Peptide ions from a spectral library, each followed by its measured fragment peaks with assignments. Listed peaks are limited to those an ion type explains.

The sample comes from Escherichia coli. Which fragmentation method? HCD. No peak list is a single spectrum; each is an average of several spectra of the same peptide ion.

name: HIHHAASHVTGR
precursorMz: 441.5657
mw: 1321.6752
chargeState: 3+
peaks:
  110.072: 100  # immonium H
  112.087: 2  # immonium R-17
  115.087: 2  # internal AA-28
  143.082: 1  # internal AA
  158.092: 3  # y1-17
  173.128: 1  # internal VT-28
  175.119: 14  # y1
  181.109: 4  # internal HA-28
  197.103: 3  # internal SH-28
  201.123: 1  # internal VT
  209.103: 10  # internal HA
  209.140: 2  # internal HV-28
  215.114: 2  # y2-17
  223.155: 47  # a2
  225.098: 4  # internal SH
  232.140: 3  # y2
  237.135: 2  # internal HV
  247.130: 5  # internal HH-28
  251.150: 25  # b2
  263.138: 16  # b4^2
  275.125: 16  # internal HH
  280.141: 1  # internal HAA
  285.161: 13  # y5^2
  296.135: 2  # internal ASH
  298.656: 11  # b5^2
  316.161: 2  # y3-17
  319.672: 1  # y6-18^2
  324.167: 2  # internal SHV
  328.677: 5  # y6^2
  333.188: 21  # y3
  334.173: 4  # b6^2
  346.162: 2  # internal HHA
  358.185: 2  # y10^3
  364.196: 3  # y7^2
  368.685: 2  # b7-18^2
  370.198: 21  # b3-18
  377.691: 1  # b7^2
  388.209: 9  # b3
  399.714: 5  # y8^2
  417.201: 2  # internal HHAA
  432.258: 26  # y4
  435.562: 3  # precursor-18^3
  437.215: 3  # b8-18^2
  446.221: 3  # b8^2
  459.240: 4  # y9-18^2
  468.244: 28  # y9^2
  497.273: 1  # a4
  525.268: 4  # b4
  527.768: 3  # y10-18^2
  536.774: 16  # y10^2
  569.316: 11  # y5
  593.316: 3  # y11^2
  596.306: 2  # b5
  638.337: 2  # y6-18
  656.347: 16  # y6
  667.343: 4  # b6
  709.374: 2  # y7-18
  727.384: 25  # y7
  736.364: 4  # b7-18
  754.376: 3  # b7
  780.411: 2  # y8-18
  781.401: 1  # y8-17
  798.421: 35  # y8
  935.481: 11  # y9
Estimated confidence: 99%

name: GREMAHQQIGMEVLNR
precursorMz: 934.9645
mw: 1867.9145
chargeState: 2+
peaks:
  157.108: 2  # y1-18
  158.092: 3  # y1-17
  175.119: 33  # y1
  197.103: 8  # b2-17
  214.130: 5  # b2
  272.135: 7  # y2-17
  289.161: 4  # y2
  315.176: 2  # a3
  326.145: 4  # b3-17
  327.202: 3  # internal VLN
  343.171: 6  # b3
  385.218: 3  # y3-17
  402.246: 4  # y3
  474.212: 3  # b4
  501.314: 20  # y4
  545.250: 5  # b5
  554.769: 6  # b10^2
  620.287: 3  # b11^2
  630.356: 2  # y5
  662.844: 6  # y11^2
  665.283: 4  # b6-17
  682.309: 9  # b6
  684.810: 15  # b12^2
  734.344: 10  # b13^2
  761.394: 4  # y6
  790.886: 5  # b14^2
  793.343: 3  # b7-17
  810.368: 7  # b7
  818.419: 12  # y7
  819.411: 6  # y7 13C
  828.401: 2  # y14^2
  847.909: 3  # b15^2
  897.444: 2  # y15-18^2
  921.403: 3  # b8-17
  925.960: 17  # precursor-18^2
  926.451: 100  # precursor-17^2
  931.502: 7  # y8
  938.425: 5  # b8
  1023.512: 4  # a9
  1034.483: 3  # b9-17
  1051.508: 6  # b9
  1059.559: 8  # y9
  1170.590: 4  # y10-17
  1187.619: 10  # y10
  1239.571: 2  # b11
  1324.679: 8  # y11
  1340.622: 3  # a12
  1368.614: 14  # b12
  1395.713: 4  # y12
  1467.680: 3  # b13
  1526.752: 5  # y13
  1580.763: 3  # b14
  1655.795: 6  # y14
  1694.809: 12  # b15
Estimated confidence: 99%

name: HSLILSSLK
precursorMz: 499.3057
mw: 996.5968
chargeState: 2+
peaks:
  84.081: 44  # immonium K-17
  86.097: 100  # immonium L/I
  101.107: 3  # immonium K
  110.071: 98  # immonium H
  129.102: 48  # y1-18
  130.086: 23  # y1-17
  147.113: 36  # y1
  197.104: 4  # a2
  207.088: 2  # b2-18
  225.098: 23  # b2
  242.186: 2  # y2-18
  260.197: 8  # y2
  320.172: 2  # b3-18
  338.182: 6  # b3
  347.229: 5  # y3
  434.261: 7  # y4
  451.267: 9  # b4
  490.301: 13  # precursor-18^2
  547.344: 5  # y5
  564.351: 4  # b5
  633.368: 4  # b6-18
  660.429: 3  # y6
  720.402: 4  # b7-18
  773.514: 5  # y7
  860.546: 8  # y8
Estimated confidence: 99%